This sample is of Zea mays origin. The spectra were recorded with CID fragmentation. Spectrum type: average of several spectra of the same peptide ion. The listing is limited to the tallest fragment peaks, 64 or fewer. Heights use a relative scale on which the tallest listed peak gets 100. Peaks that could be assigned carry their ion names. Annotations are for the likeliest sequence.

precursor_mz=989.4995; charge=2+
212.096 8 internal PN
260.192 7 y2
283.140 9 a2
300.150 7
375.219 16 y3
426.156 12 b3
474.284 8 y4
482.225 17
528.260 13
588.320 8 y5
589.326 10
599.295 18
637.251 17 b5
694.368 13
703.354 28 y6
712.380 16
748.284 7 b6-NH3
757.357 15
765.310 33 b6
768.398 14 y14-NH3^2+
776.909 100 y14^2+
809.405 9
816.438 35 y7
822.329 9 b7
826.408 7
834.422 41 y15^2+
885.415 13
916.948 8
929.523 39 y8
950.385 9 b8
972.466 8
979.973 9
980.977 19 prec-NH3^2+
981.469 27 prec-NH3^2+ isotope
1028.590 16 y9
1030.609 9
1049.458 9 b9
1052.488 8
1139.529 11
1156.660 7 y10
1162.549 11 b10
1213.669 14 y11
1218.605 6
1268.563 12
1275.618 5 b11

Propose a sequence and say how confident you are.
FYDPNQGQVLLDNVDIK
Estimated probability: 0.99

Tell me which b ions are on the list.
b3, b5, b6, b7, b8, b9, b10 and b11.

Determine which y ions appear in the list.
y2, y3, y4, y5, y6, y7, y8, y9, y10, y11, y14 and y15.